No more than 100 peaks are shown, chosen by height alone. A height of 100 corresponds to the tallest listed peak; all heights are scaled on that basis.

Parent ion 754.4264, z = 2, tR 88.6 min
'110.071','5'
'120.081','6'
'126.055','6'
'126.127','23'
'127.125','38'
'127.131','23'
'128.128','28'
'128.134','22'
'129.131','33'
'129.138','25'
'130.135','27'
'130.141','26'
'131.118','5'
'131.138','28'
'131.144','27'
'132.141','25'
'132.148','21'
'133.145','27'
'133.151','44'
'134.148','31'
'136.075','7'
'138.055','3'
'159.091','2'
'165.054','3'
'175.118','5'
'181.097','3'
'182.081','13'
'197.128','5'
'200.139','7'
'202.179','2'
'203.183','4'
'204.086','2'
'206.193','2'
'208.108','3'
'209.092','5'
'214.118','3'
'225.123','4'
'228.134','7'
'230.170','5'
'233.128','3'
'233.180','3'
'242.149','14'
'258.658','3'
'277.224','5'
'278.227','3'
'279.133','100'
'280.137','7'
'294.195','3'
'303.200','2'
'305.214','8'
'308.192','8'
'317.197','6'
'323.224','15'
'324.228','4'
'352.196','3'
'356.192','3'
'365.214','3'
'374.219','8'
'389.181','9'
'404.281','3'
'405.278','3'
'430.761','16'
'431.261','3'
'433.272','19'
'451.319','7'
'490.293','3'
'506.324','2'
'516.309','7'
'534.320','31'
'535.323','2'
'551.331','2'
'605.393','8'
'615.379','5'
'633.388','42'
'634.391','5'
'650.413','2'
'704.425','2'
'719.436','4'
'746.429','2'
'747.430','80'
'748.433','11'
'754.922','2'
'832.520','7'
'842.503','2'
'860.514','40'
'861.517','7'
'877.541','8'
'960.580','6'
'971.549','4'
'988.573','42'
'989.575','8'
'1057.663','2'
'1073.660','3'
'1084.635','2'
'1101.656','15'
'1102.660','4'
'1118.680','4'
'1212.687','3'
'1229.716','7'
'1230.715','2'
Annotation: 182.081 -> y1 | 279.133 -> y2 | 433.272 -> b1 | 534.320 -> b2 | 633.388 -> b3 | 747.430 -> b4 | 860.514 -> b5 | 988.573 -> b6 | 1101.656 -> b7 | 1229.716 -> b8 | 389.181 -> y3-H2O | 516.309 -> b2-H2O | 615.379 -> b3-H2O | 842.503 -> b5-H2O | 971.549 -> b6-NH3 | 1084.635 -> b7-NH3 | 1212.687 -> b8-NH3 | 405.278 -> a1 | 506.324 -> a2 | 605.393 -> a3 | 719.436 -> a4 | 832.520 -> a5 | 960.580 -> a6 | 1073.660 -> a7 | 200.139 -> internal-NL-CO | 214.118 -> internal-VN | 228.134 -> internal-NL | 242.149 -> internal-LQ | 356.192 -> internal-NLQ | 136.075 -> imm Y | 305.214 -> intact tag | 126.127 -> reporter | 127.125 -> reporter | 127.131 -> reporter | 128.128 -> reporter | 128.134 -> reporter | 129.131 -> reporter | 129.138 -> reporter | 130.135 -> reporter | 130.141 -> reporter | 131.138 -> reporter | 131.144 -> reporter | 132.141 -> reporter | 132.148 -> reporter | 133.145 -> reporter | 133.151 -> reporter | 134.148 -> reporter | 280.137 -> y2 13C | 535.323 -> b2 13C | 634.391 -> b3 13C | 748.433 -> b4 13C | 861.517 -> b5 13C | 989.575 -> b6 13C | 1102.660 -> b7 13C | 1230.715 -> b8 13C
Top candidate: [+304.2071]-QTVNLQLQPY (almost certain)
Modified residues: a TMTpro tag on the N-terminus; Elemental formula: C62[13C]7H111N15[15N]2O20; Mass error: +1.0 ppm; Matched intensity: 84%; Backbone bonds with an ion: 9 of 9; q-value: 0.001; Taxon: Homo sapiens; Neutral mass: 1506.838 Da

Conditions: Species sampled: Homo sapiens. Enzymatic digestion was performed using trypsin. Fragmentation: HCD; instrument: Orbitrap Exploris 480.